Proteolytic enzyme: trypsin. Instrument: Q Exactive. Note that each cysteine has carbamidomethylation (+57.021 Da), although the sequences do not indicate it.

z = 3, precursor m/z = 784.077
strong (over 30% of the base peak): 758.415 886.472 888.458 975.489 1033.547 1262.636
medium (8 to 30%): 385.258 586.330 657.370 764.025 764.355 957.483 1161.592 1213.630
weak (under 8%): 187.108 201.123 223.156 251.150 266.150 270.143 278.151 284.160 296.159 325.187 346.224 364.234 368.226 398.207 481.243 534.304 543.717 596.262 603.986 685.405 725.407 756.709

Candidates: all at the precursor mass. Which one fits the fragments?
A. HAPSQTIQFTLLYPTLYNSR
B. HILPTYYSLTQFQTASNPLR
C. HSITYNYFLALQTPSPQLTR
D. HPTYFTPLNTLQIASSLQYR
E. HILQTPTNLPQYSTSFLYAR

B.

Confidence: 99%
Annotation:
201.12,SL internal
223.16,a2
251.15,b2
325.19,NPL internal
346.22,b3-H2O
364.23,b3
368.23,y3-NH3
385.26,y3
586.33,y5
657.37,y6
725.41,b6
758.42,y7
886.47,y8
888.46,b7
957.48,b8-H2O
975.49,b8
1033.55,y9
1161.59,y10
1262.64,y11